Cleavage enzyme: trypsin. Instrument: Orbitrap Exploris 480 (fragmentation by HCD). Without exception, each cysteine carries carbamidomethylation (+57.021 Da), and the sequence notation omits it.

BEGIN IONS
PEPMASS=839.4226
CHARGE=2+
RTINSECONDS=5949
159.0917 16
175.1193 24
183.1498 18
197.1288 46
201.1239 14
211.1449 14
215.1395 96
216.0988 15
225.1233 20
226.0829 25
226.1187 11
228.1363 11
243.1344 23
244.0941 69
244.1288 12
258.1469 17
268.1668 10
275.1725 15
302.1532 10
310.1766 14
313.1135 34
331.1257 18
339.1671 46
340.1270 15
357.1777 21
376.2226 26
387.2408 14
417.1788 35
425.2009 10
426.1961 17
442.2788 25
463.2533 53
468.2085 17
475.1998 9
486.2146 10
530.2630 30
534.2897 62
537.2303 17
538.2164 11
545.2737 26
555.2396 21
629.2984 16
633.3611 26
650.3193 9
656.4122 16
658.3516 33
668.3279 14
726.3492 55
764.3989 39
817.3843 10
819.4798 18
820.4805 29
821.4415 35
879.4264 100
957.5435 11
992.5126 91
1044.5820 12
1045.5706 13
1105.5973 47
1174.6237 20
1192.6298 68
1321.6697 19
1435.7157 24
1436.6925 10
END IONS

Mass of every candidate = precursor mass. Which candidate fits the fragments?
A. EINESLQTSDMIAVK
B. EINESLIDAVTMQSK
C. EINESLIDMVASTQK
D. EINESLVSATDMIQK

C
Compare the matched b and y ions: 8 for A, 10 for B, 14 for C and 9 for D.

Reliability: very high, 99%
Peak annotations: {"201.1239": "internal SL", "215.1395": "a2", "216.0988": "internal NE-CO", "225.1233": "b2-H2O", "226.0829": "internal NE-H2O", "228.1363": "internal IN", "243.1344": "b2", "244.0941": "internal NE", "258.1469": "y2-NH3", "275.1725": "y2", "302.1532": "internal MVA", "313.1135": "internal NES-H2O", "331.1257": "internal NES", "339.1671": "b3-H2O", "357.1777": "b3", "376.2226": "y3", "417.1788": "internal DMVA", "463.2533": "y4", "468.2085": "b4-H2O", "534.2897": "y5", "555.2396": "b5-H2O", "633.3611": "y6", "668.3279": "b6-H2O", "764.3989": "y7", "879.4264": "y8", "992.5126": "y9", "1105.5973": "y10", "1174.6237": "y11-H2O", "1192.6298": "y11", "1321.6697": "y12", "1435.7157": "y13"}